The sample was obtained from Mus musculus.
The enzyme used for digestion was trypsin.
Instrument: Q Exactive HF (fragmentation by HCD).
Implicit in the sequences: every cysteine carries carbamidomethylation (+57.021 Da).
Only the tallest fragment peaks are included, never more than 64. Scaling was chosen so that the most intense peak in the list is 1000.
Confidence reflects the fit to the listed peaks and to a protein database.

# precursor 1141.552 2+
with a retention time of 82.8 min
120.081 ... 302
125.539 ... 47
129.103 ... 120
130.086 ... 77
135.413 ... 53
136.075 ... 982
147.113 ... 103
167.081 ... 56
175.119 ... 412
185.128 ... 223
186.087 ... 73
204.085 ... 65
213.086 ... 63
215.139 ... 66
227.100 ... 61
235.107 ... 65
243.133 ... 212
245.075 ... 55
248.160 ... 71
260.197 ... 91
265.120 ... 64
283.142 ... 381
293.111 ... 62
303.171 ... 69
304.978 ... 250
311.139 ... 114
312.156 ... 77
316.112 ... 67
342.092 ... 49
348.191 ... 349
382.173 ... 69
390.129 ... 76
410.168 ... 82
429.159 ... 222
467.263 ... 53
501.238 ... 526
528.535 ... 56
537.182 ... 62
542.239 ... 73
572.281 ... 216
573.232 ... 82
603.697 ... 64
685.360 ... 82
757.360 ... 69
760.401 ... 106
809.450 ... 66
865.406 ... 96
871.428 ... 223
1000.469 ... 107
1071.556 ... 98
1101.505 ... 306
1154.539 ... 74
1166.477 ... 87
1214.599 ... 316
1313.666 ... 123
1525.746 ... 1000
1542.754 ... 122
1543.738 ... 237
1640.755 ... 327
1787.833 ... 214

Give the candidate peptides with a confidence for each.
1. LAYFFDPDVLTEGELAPNDR 99%

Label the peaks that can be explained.
y14 = 1525.746; immonium Y = 136.075; y4 = 501.238; y1 = 175.119; int(APN) = 283.142; b3 = 348.191; y15 = 1640.755; y11 = 1214.599; y10 = 1101.505; immonium F = 120.081; b2 = 185.128; y8 = 871.428; y5 = 572.281; y16 = 1787.833; int(EL) = 243.133; y12 = 1313.666; int(YF) = 311.139; y9 = 1000.469; int(YFFD) = 573.232; int(FFD) = 410.168; y6 = 685.360; int(PDV) = 312.156; int(AYF) = 382.173; b6 = 757.360; int(EGE) = 316.112; int(LT) = 215.139; int(AY) = 235.107; int(DP) = 213.086